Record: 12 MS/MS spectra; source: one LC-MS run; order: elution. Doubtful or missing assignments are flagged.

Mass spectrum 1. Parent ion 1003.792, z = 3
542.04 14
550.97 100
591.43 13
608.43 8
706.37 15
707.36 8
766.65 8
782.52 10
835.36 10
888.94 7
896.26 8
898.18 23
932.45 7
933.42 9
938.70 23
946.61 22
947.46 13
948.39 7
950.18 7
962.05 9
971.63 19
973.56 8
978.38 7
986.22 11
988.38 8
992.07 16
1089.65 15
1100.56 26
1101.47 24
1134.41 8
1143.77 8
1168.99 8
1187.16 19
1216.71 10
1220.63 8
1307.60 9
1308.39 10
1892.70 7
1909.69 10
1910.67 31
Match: (tmt)-N(deam)GGTNEESNSSGNTNTDPPAEDSQK(tmt), 0.65; (tmt)-NGGTN(deam)EESNSSGNTNTDPPAEDSQK(tmt), 0.10
Identified fragments for the first candidate: y8(2+) (550.97), y8 (1100.56), b16(2+) (898.18), y16(2+) (938.70), b17-H2O(2+) (946.61), y4 (706.37), y3 (591.43), y5 (835.36), b24-H2O(2+) (1308.39), y21-H2O(2+) (1216.71), b17 (1909.69), b11 (1307.60), y4 13C (707.36), y9(2+) (608.43), y12(2+) (766.65), y20(2+) (1168.99), b10 (1220.63), b17-NH3 (1892.70), b16-H2O(2+) (888.94), b7 (932.45)

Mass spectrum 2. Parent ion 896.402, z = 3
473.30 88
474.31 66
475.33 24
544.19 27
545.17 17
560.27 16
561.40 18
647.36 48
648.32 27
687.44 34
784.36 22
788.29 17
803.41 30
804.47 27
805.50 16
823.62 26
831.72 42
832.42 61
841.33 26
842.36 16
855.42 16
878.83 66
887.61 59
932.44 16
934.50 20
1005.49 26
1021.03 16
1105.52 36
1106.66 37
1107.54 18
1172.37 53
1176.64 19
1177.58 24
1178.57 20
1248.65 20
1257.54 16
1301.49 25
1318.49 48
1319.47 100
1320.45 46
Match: (tmt)-N(deam)GPLNESQEDEEDSEHGTSLNR, 0.45; (tmt)-NGPLN(deam)ESQEDEEDSEHGTSLNR, 0.10
Identified fragments for the first candidate: b14-H2O(2+) (878.83), b14(2+) (887.61), y21(2+) (1172.37), y6 (647.36), y12(2+) (687.44), y6 13C (648.32), y7 (784.36), b16(2+) (1021.03), b6 (855.42)

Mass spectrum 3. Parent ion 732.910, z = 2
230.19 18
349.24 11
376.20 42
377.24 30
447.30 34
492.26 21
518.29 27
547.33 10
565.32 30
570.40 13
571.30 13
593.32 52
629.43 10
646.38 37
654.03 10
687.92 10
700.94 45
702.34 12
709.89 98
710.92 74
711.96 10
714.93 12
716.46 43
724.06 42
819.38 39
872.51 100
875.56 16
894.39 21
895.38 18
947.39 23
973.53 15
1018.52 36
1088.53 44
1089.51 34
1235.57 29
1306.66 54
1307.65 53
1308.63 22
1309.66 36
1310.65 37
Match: (tmt)-FS(fo)TPEQAAK(tmt), 0.90
PTMs: a TMT 6/10/11-plex tag on the N-terminus, formylation on S2 and a TMT 6/10/11-plex tag on K9
Theoretical neutral mass: 1463.8026 Da
Share of listed intensity explained: 44%
Taxon: Homo sapiens
Order not fixed by the main ion series: P4-E5
Identified fragments: y6 (872.51), b3 (593.32), y8 (1088.53), prec-H2O(2+) (724.06), y1 (376.20), b5 (819.38), y4 (646.38), b7 (1018.52), y2 (447.30), a3 (565.32), y3 (518.29), b6 (947.39), b2 (492.26), y7 (973.53), a1 (349.24), y4-NH3 (629.43)

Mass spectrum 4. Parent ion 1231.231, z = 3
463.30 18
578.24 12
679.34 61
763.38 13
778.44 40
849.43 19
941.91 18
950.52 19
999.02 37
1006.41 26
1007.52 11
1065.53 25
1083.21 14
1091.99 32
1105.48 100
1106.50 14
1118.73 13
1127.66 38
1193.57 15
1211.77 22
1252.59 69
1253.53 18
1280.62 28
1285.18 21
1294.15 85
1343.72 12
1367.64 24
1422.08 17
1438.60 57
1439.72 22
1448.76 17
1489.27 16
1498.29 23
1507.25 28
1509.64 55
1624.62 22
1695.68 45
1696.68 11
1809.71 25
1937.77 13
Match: (tmt)-TTSEDNEVFGEADANQNN(deam)GTSSQDTAVTDSK(tmt), 0.75; (tmt)-TTSEDNEVFGEADANQN(deam)NGTSSQDTAVTDSK(tmt), 0.10
Taxon: Homo sapiens
Identified fragments for the first candidate: b8 (1105.48), y23(2+) (1294.15), b9 (1252.59), y4 (679.34), b11 (1438.60), b12 (1509.64), b14 (1695.68), y5 (778.44), y20(2+) (1127.66), y17(2+) (999.02), y19(2+) (1091.99), b27(2+) (1507.25), y10 (1280.62), b7 (1006.41), y8 (1065.53), b15 (1809.71), y11 (1367.64), b27-H2O(2+) (1498.29), b13 (1624.62), b11 13C (1439.72), y23-H2O(2+) (1285.18), y7 (950.52), y6 (849.43), b9 13C (1253.53), y2 (463.30), y16(2+) (941.91), b25(2+) (1422.08), b26-H2O(2+) (1448.76), y9 (1193.57), b8 13C (1106.50), b16 (1937.77), b5 or y13(2+) (763.38), y3 (578.24), y24(2+) (1343.72), b14 13C (1696.68), b7 13C (1007.52)

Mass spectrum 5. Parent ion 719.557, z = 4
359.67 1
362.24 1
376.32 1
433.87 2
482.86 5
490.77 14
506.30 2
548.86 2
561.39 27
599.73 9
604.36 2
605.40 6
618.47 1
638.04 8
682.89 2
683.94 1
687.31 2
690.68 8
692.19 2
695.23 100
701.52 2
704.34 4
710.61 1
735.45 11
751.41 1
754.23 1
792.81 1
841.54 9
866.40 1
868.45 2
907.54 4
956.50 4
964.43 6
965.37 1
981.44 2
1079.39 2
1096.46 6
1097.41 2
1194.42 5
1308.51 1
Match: (tmt)-FTGS(ph)FDDDPDPHRDPYGEEVDR, 0.70; (tmt)-FT(ph)GSFDDDPDPHRDPYGEEVDR, 0.30
Taxon: Homo sapiens
Identified fragments for the first candidate: prec-H3PO4(4+) (695.23), y14(3+) (561.39), y12(3+) (490.77), y12(2+) (735.45), y15(3+) or b13(3+) (599.73), y14(2+) (841.54), b8-H3PO4 (1096.46), b14-H3PO4(3+) (605.40), b8 (1194.42), y6 (704.34), b14-H3PO4(2+) (907.54), b7-H3PO4 (981.44), b21-H3PO4(3+) (868.45), b8-H3PO4(2+) (548.86), b8-H3PO4 13C (1097.41), b4-H3PO4 (604.36), b6-H3PO4 (866.40), b10-H3PO4 (1308.51), b5-H3PO4 (751.41)

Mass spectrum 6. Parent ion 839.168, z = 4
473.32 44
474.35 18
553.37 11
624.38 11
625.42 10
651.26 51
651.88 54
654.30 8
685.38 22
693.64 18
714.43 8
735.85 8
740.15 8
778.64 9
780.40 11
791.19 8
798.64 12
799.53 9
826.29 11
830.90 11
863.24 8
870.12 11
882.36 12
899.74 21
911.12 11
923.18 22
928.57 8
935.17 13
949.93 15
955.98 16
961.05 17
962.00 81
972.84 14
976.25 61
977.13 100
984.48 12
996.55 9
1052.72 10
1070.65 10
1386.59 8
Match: LAALALASSENSSSTPEEC(cam)EEMSEK(tmt)PK(tmt), 0.90
PTMs: carbamidomethylation on C19, a TMT 6/10/11-plex tag on K25 and a TMT 6/10/11-plex tag on K27
Theoretical neutral mass: 3352.6420 Da
Share of listed intensity explained: 28%
Taxon: Homo sapiens
Order not fixed by the main ion series: L1-L6, S8-S14, P16-K25, P26-K27
Identified fragments: y12(2+) (976.25), b14(2+) (651.88), y2 (473.32), y2 13C (474.35), y9(2+) or b9 (798.64), b6 (553.37), b9-H2O (780.40), b7 (624.38)

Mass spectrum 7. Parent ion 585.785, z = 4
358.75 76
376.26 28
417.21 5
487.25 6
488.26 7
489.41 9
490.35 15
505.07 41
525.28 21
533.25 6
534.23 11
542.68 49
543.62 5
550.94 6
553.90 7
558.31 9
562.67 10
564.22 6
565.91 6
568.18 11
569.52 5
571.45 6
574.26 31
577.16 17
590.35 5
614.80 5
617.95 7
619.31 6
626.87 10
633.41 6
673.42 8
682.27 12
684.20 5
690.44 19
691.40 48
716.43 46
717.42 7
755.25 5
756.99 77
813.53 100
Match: (tmt)-MESAIAEGGASRFSAS(-h2o)SGGGGSR, 0.15; (tmt)-MESAIAEGGASRFS(-h2o)ASSGGGGSR, 0.05; (tmt)-MESAIAEGGAS(-h2o)RFSASSGGGGSR, 0.05; (tmt)-MESAIAEGGASRFSASS(-h2o)GGGGSR, 0.05
Identified fragments for the first candidate: y4 (376.26), y16(2+) (690.44), y6 or b2 (490.35), y14(2+) (633.41)

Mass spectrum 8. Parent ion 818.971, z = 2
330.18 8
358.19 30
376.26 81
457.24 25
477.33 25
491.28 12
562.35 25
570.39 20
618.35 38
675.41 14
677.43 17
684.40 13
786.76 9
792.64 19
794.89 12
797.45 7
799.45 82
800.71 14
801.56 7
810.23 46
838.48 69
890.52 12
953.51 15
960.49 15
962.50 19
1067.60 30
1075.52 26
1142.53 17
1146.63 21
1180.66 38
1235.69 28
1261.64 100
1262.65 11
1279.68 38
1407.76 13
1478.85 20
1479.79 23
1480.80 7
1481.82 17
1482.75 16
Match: (tmt)-QVLNDYLADK(tmt), 0.99
PTMs: a TMT 6/10/11-plex tag on the N-terminus and a TMT 6/10/11-plex tag on K10
Theoretical neutral mass: 1635.9238 Da
Share of listed intensity explained: 71%
Taxon: Homo sapiens
Order not fixed by the main ion series: none
Identified fragments: b9 (1261.64), b5 (799.45), y1 (376.26), y5 (838.48), prec-H2O(2+) (810.23), y8 (1180.66), y9 (1279.68), y7 (1067.60), b1 (358.19), b7 (1075.52), y6(2+) (477.33), b2 (457.24), y3 (562.35), b8 (1146.63), b3 (570.39), b6 (962.50), y6 (953.51), y4 (675.41), b4 (684.40), y2 (491.28), a1 (330.18)

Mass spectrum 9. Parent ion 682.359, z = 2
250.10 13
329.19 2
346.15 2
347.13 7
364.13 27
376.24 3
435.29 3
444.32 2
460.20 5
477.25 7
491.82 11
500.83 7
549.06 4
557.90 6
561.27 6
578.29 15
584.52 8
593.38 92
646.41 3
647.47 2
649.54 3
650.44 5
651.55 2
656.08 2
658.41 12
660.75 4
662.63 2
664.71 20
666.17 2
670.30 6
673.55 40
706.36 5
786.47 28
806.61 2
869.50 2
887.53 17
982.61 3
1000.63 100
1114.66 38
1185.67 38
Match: (tmt)-LDSLQTLNAC(cam), 0.99
PTMs: a TMT 6/10/11-plex tag on the N-terminus and carbamidomethylation on C10
Theoretical neutral mass: 1362.7016 Da
Share of listed intensity explained: 66%
Taxon: Homo sapiens
Order not fixed by the main ion series: L1-L4
Identified fragments: b7 (1000.63), prec-H2O(2+) (673.55), b8 (1114.66), b9 (1185.67), b5 (786.47), y3 (364.13), b6 (887.53), y5 (578.29), y2 (250.10), b4 (658.41), y3-NH3 (347.13), y4 (477.25), y5-NH3 (561.27), y4-NH3 (460.20), y6 (706.36), b7-H2O (982.61), b6-H2O (869.50), y3-H2O (346.15)

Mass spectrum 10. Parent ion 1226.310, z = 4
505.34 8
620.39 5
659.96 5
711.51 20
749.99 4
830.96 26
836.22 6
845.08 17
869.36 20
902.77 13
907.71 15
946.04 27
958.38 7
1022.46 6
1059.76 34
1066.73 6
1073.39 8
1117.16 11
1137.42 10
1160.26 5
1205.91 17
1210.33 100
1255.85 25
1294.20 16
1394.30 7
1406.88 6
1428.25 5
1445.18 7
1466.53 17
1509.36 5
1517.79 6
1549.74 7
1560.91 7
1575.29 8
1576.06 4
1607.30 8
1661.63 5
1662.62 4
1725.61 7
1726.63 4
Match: (tmt)-M(ox)ESEGGADDSAEEGDLLDDDDNEDRGDDQLELIK(tmt)DDEK(tmt) at M+1, 0.98
PTMs: a TMT 6/10/11-plex tag on the N-terminus, oxidation on M1, a TMT 6/10/11-plex tag on K34 and a TMT 6/10/11-plex tag on K38
Theoretical neutral mass: 4900.1932 Da
Share of listed intensity explained: 46%
Taxon: Homo sapiens
Order not fixed by the main ion series: M1-E4, G5-D8, S10-E13, G14-D15, L16-D18, D20-D24, R25-D27, L30-E31, L32-D35, E37-K38
Identified fragments: y23(3+) (1059.76), y20(3+) (946.04), y29(3+) (1255.85), y10(2+) (845.08), y30(3+) or y18-H2O(2+) (1294.20), y19(3+) (907.71), y11(2+) (902.77), y25(3+) (1117.16), b9 (1137.42), b28(2+) (1607.30), y2 (505.34), b27(2+) (1549.74), y9 (1560.91), b15 (1725.61), y34(3+) (1394.30), b8 (1022.46), y14(2+) (1066.73), y3 (620.39), y7(2+) (659.96), b15 13C (1726.63)

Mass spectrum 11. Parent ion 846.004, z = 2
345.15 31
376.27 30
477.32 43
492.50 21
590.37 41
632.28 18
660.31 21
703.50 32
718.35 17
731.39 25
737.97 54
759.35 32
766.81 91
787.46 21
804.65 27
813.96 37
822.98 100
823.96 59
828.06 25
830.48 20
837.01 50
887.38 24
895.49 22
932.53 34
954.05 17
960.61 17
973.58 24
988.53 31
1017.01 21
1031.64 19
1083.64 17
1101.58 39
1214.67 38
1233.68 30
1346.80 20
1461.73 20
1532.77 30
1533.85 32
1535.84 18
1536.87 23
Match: (tmt)-DLS(fo)SVQTLLTK(tmt), 0.45; (tmt)-DLSS(fo)VQTLLTK(tmt), 0.45
Taxon: Homo sapiens
Identified fragments for the first candidate: prec-H2O(2+) (837.01), y2 (477.32), y3 (590.37), b8 (1101.58), b9 (1214.67), y6 (932.53), y4 (703.50), b5 (759.35), b7 (988.53), b1 (345.15), y9 (1233.68), y1 (376.27), y5 (804.65), a5 (731.39), b6 (887.38), b4 (660.31), y5-NH3 (787.46), y10 (1346.80), y7 (1031.64), a4 (632.28), b8-H2O (1083.64)

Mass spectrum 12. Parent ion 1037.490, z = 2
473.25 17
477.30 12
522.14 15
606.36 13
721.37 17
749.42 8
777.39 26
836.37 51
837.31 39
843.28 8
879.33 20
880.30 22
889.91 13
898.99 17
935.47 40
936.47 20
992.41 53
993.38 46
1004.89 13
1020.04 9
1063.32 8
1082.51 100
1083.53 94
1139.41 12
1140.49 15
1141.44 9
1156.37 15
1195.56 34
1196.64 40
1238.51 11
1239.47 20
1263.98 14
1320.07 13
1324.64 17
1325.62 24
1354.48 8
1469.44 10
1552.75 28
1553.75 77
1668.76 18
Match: FMQDPMEIFVDDETK(tmt), 0.99
PTMs: a TMT 6/10/11-plex tag on K15
Theoretical neutral mass: 2072.9638 Da
Share of listed intensity explained: 46%
Taxon: Homo sapiens
Order not fixed by the main ion series: F1-D4, P5-M6, T14-K15
Identified fragments: y7 (1082.51), b8 (992.41), y5 (836.37), y6 (935.47), y8 (1195.56), y11 (1552.75), y11(2+) (777.39), y6 13C (936.47), b7 (879.33), y4 (721.37), y9 (1324.64), b4 (522.14), y3 (606.36), y2 (477.30), b9 (1139.41), b10 (1238.51)

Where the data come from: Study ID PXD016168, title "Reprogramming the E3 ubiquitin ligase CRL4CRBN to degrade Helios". The biological material was derived from Homo sapiens. Protease: trypsin. Measured on Orbitrap Fusion Lumos (CID). Fragment m/z values are accurate only to about 0.5.